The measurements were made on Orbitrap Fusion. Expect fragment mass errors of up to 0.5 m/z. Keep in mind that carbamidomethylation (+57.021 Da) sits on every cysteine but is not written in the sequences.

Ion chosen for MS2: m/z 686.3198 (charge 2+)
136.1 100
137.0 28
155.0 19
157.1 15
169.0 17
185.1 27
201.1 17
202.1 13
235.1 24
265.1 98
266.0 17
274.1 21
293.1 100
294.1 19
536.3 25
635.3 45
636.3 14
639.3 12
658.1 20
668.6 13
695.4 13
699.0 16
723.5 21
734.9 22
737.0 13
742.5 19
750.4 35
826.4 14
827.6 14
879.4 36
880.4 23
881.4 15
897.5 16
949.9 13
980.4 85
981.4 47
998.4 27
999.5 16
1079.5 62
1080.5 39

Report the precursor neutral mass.
M = (m/z − 1.00728) × 2 = 1370.625 Da.

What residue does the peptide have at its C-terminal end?
R = arginine.

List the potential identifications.
YEVTEDVYTSR[+10.0083] (very strong, 99%)

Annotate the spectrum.
y1 185.1, y4 536.3, y5 635.3, y6 750.4, y7 879.4, y8 980.4, y9 1079.5, b2 293.1, a2 265.1, y5 13C 636.3, y7 13C 880.4, y8 13C 981.4, y9 13C 1080.5

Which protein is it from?
DCC-interacting protein 13-alpha (APPL1, Q9UKG1), residues 161 to 171.

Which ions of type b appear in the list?
b2.